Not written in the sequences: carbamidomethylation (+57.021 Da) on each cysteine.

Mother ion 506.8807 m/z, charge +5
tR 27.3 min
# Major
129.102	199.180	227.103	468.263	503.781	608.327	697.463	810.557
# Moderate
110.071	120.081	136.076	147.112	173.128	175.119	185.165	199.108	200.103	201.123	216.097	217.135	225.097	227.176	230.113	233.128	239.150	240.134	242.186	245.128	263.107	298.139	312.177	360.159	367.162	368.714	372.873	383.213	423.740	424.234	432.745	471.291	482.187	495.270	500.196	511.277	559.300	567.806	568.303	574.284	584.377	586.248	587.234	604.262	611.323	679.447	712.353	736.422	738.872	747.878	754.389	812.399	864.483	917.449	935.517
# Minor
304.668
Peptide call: LILKTQIPEASDSQAAQKPQAHR
Match confidence: almost certain, 99%
PTMs: none | Error: +0.3 ppm | Intensity explained: 74% | Bonds covered: 17 of 22 | Precursor neutral mass: 2529.367 Da
Fragment assignments: 175.12 -> y1 | 312.18 -> y2 | 383.21 -> y3 | 511.28 -> y4 | 608.33 -> y5 | 304.67 -> y5^2 | 736.42 -> y6 | 368.71 -> y6^2 | 864.48 -> y7 | 432.75 -> y7^2 | 935.52 -> y8 | 468.26 -> y8^2 | 503.78 -> y9^2 | 567.81 -> y10^2 | 611.32 -> y11^2 | 712.35 -> y13^2 | 747.88 -> y14^2 | 812.40 -> y15^2 | 574.28 -> y16^3 | 917.45 -> y17^2 | 227.18 -> b2 | 697.46 -> b6 | 810.56 -> b7 | 424.23 -> y7-NH3^2 | 495.27 -> y9-NH3^2 | 559.30 -> y10-NH3^2 | 738.87 -> y14-H2O^2 | 679.45 -> b6-H2O | 199.18 -> a2 | 199.11 -> PE-CO internal | 200.10 -> QA internal | 216.10 -> SQ internal | 227.10 -> PE internal | 230.11 -> TQ internal | 242.19 -> LK internal | 298.14 -> PEA internal | 471.29 -> LKTQ internal | 500.20 -> PEASD internal | 587.23 -> PEASDS internal | 110.07 -> immonium H

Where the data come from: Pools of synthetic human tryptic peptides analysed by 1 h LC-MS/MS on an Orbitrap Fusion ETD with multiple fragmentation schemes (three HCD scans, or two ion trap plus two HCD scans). Precursors were fragmented using HCD. Sample: chemically synthesised peptides.